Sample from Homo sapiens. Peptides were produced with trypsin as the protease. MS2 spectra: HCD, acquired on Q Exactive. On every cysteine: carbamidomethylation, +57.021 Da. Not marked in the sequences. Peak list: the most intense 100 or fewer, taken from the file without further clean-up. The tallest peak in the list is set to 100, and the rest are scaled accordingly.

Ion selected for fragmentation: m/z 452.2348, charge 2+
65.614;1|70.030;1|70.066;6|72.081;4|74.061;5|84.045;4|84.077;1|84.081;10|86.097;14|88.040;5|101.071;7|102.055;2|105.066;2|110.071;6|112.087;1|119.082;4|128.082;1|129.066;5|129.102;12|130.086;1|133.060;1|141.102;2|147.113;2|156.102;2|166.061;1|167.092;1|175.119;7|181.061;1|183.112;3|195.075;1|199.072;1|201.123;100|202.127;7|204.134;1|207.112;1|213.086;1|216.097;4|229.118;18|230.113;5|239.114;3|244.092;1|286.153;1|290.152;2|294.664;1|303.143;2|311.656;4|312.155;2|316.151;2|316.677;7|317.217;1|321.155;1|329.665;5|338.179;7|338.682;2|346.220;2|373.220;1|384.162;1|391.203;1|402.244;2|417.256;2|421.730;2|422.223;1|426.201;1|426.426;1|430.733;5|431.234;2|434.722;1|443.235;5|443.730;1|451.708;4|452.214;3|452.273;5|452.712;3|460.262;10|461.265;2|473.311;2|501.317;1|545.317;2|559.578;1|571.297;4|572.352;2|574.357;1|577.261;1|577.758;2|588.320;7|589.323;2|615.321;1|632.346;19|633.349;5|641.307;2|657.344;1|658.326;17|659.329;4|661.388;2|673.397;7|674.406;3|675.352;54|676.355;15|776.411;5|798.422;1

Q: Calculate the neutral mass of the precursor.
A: 902.455 Da, where the mass equals 2 times (m/z − 1.00728).

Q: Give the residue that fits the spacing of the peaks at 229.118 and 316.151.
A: The residue matching the gap of 87.033 is serine (S), residue mass 87.032.

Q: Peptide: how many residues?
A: The peptide has 7 residues.

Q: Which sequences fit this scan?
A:
#1 DISQNK[+43.0058]R (high, 90%)

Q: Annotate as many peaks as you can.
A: 201.123 [a2], 675.352 [y5], 229.118 [b2], 658.326 [y5-NH3], 676.355 [y5 iso1], 86.097 [imm L/I], 460.262 [y3], 588.320 [y4], 338.179 [y5^2], 202.127 [a2 iso1], 175.119 [y1], 101.071 [imm Q], 329.665 [y5-NH3^2], 443.235 [precursor-H2O^2], 88.040 [a1], 216.097 [int(SQ)], 84.045 [imm Q-NH3], 659.329 [y5-NH3 iso1], 571.297 [y4-NH3], 316.151 [b3], 461.265 [y3 iso1], 589.323 [y4 iso1], 338.682 [y5^2 iso1], 346.220 [y2], 112.087 [imm R-NH3], 294.664 [y4^2], 286.153 [y4-NH3^2], 426.201 [b4-H2O], 657.344 [y5-H2O]

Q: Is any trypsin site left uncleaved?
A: Zero.

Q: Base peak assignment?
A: The m/z 201.123 peak is a2, meaning the first 2 residues (DI), charge 1+, minus CO.

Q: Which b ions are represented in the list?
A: b2 and b3.